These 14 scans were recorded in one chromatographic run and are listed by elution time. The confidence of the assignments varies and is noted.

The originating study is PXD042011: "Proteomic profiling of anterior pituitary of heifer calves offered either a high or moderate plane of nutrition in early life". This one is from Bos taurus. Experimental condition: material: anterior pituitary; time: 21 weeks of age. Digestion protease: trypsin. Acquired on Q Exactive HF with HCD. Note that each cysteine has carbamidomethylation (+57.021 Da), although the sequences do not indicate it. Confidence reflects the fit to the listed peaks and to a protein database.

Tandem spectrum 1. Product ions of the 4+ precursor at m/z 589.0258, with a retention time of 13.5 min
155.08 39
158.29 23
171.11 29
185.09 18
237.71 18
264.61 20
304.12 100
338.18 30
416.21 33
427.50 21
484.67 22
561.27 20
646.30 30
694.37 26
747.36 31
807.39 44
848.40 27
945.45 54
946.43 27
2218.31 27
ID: KEEDSHTTLHETPTTGNHYR 90%
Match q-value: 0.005; Protein match: Phospholipid phosphatase 1 (PLPP1, A0AAA9STE8)
Annotation: 185.09 = b3-18^2+ | 338.18 = y2 | 646.30 = y5 | 747.36 = y6 | 848.40 = y7 | 945.45 = y8

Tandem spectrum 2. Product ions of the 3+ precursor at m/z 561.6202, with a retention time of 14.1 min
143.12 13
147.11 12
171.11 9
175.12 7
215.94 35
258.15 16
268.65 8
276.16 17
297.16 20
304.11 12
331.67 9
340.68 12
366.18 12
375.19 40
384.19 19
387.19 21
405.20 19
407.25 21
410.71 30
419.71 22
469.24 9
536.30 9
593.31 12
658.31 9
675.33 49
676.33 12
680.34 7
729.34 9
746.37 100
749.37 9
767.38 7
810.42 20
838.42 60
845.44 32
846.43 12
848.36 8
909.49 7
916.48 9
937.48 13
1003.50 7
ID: RLHEGSSAVANGVEEK 99%
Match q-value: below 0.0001; Protein match: Septin 9 (SEPTIN9, A0A3Q1MB56)
Annotation: 143.12 = int AV-28 | 147.11 = y1 | 171.11 = int AV | 258.15 = y2-18 | 268.65 = b4^2+ | 276.16 = y2 | 297.16 = b5^2+ | 331.67 = b6-18^2+ | 340.68 = b6^2+ | 375.19 = b7-18^2+ | 384.19 = b7^2+ | 387.19 = y3-18 | 405.20 = y3 | 407.25 = b3 | 410.71 = b8-18^2+ | 419.71 = b8^2+ | 469.24 = b9^2+ | 536.30 = b4 | 593.31 = b5 | 658.31 = y6-17 | 675.33 = y6 | 680.34 = b6 | 729.34 = y7-17 | 746.37 = y7 | 749.37 = b7-18 | 767.38 = b7 | 810.42 = a8 | 838.42 = b8 | 845.44 = y8 | 909.49 = a9 | 916.48 = y9 | 937.48 = b9 | 1003.50 = y10

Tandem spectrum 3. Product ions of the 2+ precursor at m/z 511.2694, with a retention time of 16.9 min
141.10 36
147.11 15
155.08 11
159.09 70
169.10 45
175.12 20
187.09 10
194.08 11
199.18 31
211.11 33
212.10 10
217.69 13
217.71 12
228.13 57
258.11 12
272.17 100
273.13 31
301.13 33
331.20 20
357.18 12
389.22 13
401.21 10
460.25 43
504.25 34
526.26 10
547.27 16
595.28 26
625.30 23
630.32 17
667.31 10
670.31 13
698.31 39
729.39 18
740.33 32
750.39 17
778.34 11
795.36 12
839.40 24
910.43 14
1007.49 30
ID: ILQNYENK 90%
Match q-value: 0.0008; Protein match: E3 SUMO-protein ligase RanBP2 (RANBP2, P48820)
Annotation: 147.11 = y1 | 199.18 = a2 | 667.31 = y5 | 778.34 = y6-17 | 795.36 = y6
Probable second peptide in the scan: VQEPAPAVDSHEPR (3+), giving 175.12 = y1 | 228.13 = b2 | 272.17 = y2 | 357.18 = b3 | 401.21 = y3 | 625.30 = y5 | 740.33 = y6 | 839.40 = y7 | 1007.49 = y9

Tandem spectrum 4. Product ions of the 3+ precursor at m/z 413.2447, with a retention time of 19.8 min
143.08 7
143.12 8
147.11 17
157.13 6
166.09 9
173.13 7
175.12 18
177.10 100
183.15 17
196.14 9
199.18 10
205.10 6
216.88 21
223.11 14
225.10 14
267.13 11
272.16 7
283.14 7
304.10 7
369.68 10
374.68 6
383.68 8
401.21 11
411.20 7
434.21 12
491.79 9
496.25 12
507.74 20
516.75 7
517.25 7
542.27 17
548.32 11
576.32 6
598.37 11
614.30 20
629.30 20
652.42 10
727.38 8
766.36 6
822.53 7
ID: AALCAVHVIRK 90%
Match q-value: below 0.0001; Protein match: AP-1 complex subunit gamma (AP1G1, A0AAA9TSD9)
Annotation: 143.08 = b2 | 147.11 = y1 | 491.79 = y8^2+ | 548.32 = y9^2+ | 652.42 = y5 | 822.53 = y7

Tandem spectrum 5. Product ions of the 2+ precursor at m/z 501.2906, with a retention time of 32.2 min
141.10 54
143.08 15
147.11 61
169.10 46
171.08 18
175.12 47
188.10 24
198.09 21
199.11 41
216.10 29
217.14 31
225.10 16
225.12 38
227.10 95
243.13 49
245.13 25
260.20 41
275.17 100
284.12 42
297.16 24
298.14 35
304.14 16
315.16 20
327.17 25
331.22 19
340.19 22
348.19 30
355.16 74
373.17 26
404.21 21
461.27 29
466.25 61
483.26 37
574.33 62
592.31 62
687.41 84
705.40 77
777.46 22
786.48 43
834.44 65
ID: NTVLSAQLR 99%
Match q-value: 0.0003; Protein match: Glutamine--tRNA ligase (QARS1, Q3MHH4)
Annotation: 175.12 = y1 | 188.10 = a2 | 198.09 = b2-18 | 216.10 = b2 | 297.16 = b3-18 | 298.14 = b3-17 | 315.16 = b3 | 574.33 = y5 | 687.41 = y6 | 786.48 = y7
Probable second peptide in the scan: APEIMLNSK (2+), giving 147.11 = y1 | 169.10 = b2 | 348.19 = y3 | 461.27 = y4 | 592.31 = y5 | 705.40 = y6 | 834.44 = y7

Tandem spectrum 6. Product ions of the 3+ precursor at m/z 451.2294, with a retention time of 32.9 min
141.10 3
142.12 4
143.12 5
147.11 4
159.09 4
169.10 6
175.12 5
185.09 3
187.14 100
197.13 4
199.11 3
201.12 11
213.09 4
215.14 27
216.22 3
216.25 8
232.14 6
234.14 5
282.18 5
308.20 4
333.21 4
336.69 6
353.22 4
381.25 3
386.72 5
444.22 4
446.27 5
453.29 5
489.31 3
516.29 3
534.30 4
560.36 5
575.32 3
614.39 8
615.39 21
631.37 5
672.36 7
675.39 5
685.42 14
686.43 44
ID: RLYTWTSPDGR 90%
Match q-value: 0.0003
Annotation: 159.09 = imm(W) | 175.12 = y1 | 232.14 = y2 | 444.22 = y4 | 516.29 = b4-18 | 534.30 = b4

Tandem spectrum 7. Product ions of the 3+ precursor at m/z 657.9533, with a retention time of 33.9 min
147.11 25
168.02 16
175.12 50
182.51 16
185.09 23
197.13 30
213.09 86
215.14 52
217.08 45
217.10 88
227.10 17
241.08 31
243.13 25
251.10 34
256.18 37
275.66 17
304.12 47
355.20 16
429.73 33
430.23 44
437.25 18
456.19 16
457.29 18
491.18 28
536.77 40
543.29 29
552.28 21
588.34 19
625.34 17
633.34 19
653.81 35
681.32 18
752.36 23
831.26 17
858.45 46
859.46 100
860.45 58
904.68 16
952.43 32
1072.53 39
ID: EEDYEPEKAEAEDYVR 90%
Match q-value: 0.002; Protein match: Microtubule associated protein 1B (MAP1B, A0A3Q1MTY6)
Annotation: 175.12 = y1 | 241.08 = b2-18 | 256.18 = y2-18 | 437.25 = y3 | 552.28 = y4 | 653.81 = y11^2+ | 681.32 = y5 | 752.36 = y6 | 952.43 = y8

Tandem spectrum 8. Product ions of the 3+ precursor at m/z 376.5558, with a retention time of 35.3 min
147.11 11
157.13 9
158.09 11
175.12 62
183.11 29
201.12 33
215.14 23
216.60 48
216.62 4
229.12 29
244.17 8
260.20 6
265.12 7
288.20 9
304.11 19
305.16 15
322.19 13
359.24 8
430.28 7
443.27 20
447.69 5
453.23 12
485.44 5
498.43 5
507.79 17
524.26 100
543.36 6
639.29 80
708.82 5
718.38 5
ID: LEADRLAALR 99%
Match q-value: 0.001; Protein match: Ezrin (EZR, P31976)
Annotation: 158.09 = y1-17 | 175.12 = y1 | 215.14 = a2 | 288.20 = y2 | 359.24 = y3 | 430.28 = y4 | 443.27 = y8^2+ | 507.79 = y9^2+ | 543.36 = y5

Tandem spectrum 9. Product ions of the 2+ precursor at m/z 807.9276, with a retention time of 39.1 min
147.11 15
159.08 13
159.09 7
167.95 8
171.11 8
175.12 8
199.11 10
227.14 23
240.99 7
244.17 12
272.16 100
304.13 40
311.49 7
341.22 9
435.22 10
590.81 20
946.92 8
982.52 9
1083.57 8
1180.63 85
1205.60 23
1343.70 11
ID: SAIYPTSAEHVGAALK 90%
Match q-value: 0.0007; Protein match: Mitochondrial peptide methionine sulfoxide reductase (MSRA, P54149)
Annotation: 147.11 = y1 | 159.08 = b2 | 171.11 = int PT-28 | 199.11 = int PT | 244.17 = a3 | 272.16 = b3 | 435.22 = b4 | 590.81 = y12^2+ | 982.52 = y10 | 1083.57 = y11 | 1180.63 = y12 | 1343.70 = y13

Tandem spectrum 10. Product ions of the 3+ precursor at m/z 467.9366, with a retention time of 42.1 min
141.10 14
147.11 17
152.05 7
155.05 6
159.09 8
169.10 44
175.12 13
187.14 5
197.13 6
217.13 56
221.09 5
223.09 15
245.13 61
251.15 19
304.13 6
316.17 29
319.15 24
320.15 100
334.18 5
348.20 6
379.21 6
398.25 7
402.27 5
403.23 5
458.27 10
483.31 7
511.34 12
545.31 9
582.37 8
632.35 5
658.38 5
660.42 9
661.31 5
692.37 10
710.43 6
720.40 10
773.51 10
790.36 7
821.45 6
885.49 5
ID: VRVGAVQFSSVPR 90%
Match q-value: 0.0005; Protein match: von Willebrand factor A domain-containing protein 2 (VWA2, A0AAA9SUQ2)
Annotation: 175.12 = y1 | 483.31 = b5 | 545.31 = y5 | 582.37 = b6 | 692.37 = y6 | 710.43 = b7

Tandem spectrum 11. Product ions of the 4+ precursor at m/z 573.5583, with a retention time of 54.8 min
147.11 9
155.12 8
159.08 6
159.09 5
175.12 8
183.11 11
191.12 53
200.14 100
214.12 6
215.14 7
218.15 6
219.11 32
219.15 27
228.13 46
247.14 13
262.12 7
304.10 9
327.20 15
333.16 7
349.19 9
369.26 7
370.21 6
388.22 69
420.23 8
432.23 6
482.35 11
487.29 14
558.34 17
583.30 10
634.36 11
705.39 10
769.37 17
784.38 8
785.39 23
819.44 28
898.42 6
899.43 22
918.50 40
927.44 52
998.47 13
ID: RIVITGDADIDHDQALAQAIR 90%
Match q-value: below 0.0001; Protein match: Protein 4.1 (EPB41L2, A0A3Q1LWK1)
Annotation: 175.12 = y1 | 369.26 = b3 | 482.35 = b4 | 487.29 = y4 | 558.34 = y5
Probable second peptide in the scan: NIVNAFVPSGK (2+), giving 147.11 = y1 | 228.13 = b2 | 327.20 = b3 | 388.22 = y4 | 634.36 = y6 | 705.39 = y7 | 819.44 = y8 | 918.50 = y9

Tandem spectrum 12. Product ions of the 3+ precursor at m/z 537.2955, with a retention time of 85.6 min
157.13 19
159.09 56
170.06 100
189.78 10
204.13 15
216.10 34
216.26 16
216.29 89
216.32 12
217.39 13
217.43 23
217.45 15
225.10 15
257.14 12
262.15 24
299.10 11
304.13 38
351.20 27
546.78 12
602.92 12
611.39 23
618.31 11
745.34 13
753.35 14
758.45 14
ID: RLDLIFVTFQDSR 90%
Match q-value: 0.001; Protein match: Transmembrane protein 63C (TMEM63C, F1N285)
Annotation: 262.15 = y2 | 611.39 = b5 | 753.35 = y6 | 758.45 = b6

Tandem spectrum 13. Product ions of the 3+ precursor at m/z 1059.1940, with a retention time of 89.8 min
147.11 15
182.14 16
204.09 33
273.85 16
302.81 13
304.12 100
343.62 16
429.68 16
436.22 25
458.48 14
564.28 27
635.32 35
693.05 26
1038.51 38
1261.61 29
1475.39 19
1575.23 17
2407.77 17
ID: RVSMELGGHAPFIVFDSANVDQAVAGAMASK 60%
Annotation: 147.11 = y1 | 436.22 = y4 | 564.28 = y6 | 635.32 = y7 | 1038.51 = b10 | 1261.61 = y13

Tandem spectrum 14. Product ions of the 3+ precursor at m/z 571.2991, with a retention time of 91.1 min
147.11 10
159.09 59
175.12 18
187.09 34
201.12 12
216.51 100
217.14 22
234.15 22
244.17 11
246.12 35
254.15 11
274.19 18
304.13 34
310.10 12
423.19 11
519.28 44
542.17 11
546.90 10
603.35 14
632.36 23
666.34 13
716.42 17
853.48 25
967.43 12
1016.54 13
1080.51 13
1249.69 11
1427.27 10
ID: FPHANVWDILGIDSK 90%
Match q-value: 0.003; Protein match: UDP-glucose ceramide glucosyltransferase-like 1 (UGGT2, A0AAA9RVW3)
Annotation: 147.11 = y1 | 159.09 = imm(W) | 217.14 = a2 | 234.15 = y2 | 519.28 = y5 | 632.36 = y6 | 666.34 = b6 | 967.43 = b8